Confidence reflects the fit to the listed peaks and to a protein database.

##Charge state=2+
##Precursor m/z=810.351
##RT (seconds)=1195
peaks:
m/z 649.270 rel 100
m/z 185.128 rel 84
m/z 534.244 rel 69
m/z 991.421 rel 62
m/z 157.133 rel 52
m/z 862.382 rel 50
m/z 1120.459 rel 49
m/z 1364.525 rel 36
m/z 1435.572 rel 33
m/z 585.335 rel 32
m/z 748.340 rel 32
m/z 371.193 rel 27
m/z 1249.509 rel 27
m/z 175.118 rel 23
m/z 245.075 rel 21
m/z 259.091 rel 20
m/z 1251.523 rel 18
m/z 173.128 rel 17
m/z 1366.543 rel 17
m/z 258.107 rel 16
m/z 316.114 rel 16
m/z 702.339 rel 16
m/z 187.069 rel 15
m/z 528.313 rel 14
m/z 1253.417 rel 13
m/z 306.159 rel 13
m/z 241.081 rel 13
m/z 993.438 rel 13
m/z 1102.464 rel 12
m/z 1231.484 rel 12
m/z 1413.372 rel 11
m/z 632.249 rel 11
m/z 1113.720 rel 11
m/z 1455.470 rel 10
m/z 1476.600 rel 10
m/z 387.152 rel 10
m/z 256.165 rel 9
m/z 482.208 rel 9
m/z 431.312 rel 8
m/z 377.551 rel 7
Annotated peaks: a2 157.133, y1 175.118, b2 185.128, internal AD 187.069, internal EE-H2O 241.081, internal DE 245.075, b3 256.165, internal AAD 258.107, internal EE 259.091, y2 306.159, internal ADE 316.114, b4 371.193, internal AADE 387.152, y4 534.244, y5-NH3 632.249, y5 649.270, y6 748.340, y7 862.382, y8 991.421, y9-H2O 1102.464, y9 1120.459, y10 1249.509, y11 1364.525, y12 1435.572
Match: LAADEEENVDNNMR, 99%
Modified residues: none; Explained intensity: 79%; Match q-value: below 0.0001; Neutral mass: 1618.687 Da; Stretches of unproven order: L1-A2

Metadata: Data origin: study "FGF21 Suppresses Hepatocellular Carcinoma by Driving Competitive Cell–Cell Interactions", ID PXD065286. The specimen is from Canis lupus familiaris. The sample: strain: MDCK; material: cells; genotype: FLAG-tagged ASK1 stable expression with tetracycline-inducible Scrib shRNA; extract: biotin switch, anti-FLAG immunoprecipitation of ASK1, trypsin digest. Enzymatic digestion was performed using trypsin. The data come from Q Exactive.